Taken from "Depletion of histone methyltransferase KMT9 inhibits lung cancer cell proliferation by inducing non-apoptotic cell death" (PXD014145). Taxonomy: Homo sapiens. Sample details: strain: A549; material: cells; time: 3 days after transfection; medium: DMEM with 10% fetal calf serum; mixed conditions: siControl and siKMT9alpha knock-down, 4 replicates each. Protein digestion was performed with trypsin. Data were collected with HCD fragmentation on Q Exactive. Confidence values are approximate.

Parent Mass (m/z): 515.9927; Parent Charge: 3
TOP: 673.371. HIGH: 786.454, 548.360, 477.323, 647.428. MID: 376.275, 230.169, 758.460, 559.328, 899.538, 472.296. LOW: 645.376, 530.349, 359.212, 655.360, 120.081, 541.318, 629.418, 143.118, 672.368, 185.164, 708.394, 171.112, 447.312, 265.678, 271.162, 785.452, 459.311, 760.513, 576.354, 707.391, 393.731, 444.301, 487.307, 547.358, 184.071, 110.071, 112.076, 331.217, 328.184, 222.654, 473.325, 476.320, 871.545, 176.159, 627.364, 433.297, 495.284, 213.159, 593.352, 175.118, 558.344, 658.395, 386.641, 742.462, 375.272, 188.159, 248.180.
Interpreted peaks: 143.118 = int. VA-28, 171.112 = int. VA, 185.164 = int. LV-28, 213.159 = int. LV, 230.169 = whole tag, 265.678 = y3-18^2, 331.217 = a1, 359.212 = b1, 376.275 = y1, 444.301 = a2, 459.311 = y2-18, 472.296 = b2, 477.323 = y2, 530.349 = y3-18, 541.318 = b3-18, 548.360 = y3, 559.328 = b3, 629.418 = y4-18, 645.376 = a4, 647.428 = y4, 655.360 = b4-18, 673.371 = b4, 758.460 = a5, 760.513 = y5, 786.454 = b5, 871.545 = a6, 899.538 = b6
Sequences that fit:
* (+229.16)-EISNLLVATK(+229.16), 0.99
Molecular formula: C64[13C]8H126N14[15N]2O20 | Calculated monoisotopic mass: 1544.9543 Da | Share of listed intensity explained: 87% | Bonds covered: 9 of 9 | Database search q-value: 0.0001 | Protein: Tyrosine-protein kinase JAK1 (JAK1, P23458) | Precursor neutral mass: 1544.956 Da